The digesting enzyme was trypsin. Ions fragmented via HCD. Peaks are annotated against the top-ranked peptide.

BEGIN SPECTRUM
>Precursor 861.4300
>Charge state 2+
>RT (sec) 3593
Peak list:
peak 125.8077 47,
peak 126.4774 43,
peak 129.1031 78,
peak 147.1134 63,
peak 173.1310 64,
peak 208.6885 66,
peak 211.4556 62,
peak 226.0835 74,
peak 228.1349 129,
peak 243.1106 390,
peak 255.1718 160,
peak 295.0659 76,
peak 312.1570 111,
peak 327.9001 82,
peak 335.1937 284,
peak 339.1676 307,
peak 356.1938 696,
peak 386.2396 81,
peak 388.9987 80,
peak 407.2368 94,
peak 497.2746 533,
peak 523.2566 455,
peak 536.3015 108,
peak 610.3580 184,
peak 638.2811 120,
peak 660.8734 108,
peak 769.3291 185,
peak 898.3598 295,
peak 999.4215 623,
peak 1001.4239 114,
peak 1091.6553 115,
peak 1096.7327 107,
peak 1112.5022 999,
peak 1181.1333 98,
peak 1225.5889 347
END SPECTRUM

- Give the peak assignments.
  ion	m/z
y(10)	1112.50
internal-INQ	356.19
y(9)	999.42
b(4)	497.27
y(5)	523.26
internal-NQ	243.11
y(11)	1225.59
y(3)	335.19
y(7)	769.33
b(5)	610.36
b(2)	255.17
internal-IN	228.13
y(6)	638.28
y(1)-18	129.10
y(1)	147.11

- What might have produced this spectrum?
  {"(+42.01)-VINQILTEMDGMSTK": "99%"}